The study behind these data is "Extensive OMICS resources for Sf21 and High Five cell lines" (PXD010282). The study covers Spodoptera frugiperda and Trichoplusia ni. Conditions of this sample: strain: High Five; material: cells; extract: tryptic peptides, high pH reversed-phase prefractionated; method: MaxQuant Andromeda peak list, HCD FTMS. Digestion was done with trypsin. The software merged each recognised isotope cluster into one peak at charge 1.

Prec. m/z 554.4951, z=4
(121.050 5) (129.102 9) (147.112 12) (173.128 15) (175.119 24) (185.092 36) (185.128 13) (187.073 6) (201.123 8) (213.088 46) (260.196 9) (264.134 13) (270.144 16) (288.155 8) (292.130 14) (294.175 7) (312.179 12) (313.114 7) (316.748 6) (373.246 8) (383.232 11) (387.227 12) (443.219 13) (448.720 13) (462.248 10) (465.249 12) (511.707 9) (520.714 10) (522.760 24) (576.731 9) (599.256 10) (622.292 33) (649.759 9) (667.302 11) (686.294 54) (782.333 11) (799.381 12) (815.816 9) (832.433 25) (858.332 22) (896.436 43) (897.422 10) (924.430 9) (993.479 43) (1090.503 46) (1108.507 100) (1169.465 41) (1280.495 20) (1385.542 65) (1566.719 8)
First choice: ISSLVSGGESEEEEDSHMHR
Match confidence: very strong
Calculated monoisotopic mass: 2213.9495 Da | Cleavages seen: 12 of 19 | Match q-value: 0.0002
Fragment ions:
y1	175.119
y2	312.179
y3	443.219
y5	667.302
y6	782.333
y8²⁺	520.714
y9	1169.465
y10²⁺	649.759
y11	1385.542
y15²⁺	858.332
b2	201.123
b3	288.155
y8-H2O²⁺	511.707
y10-H2O	1280.495
b3-H2O	270.144
b4-H2O	383.232
a2	173.128
internal SSLV	387.227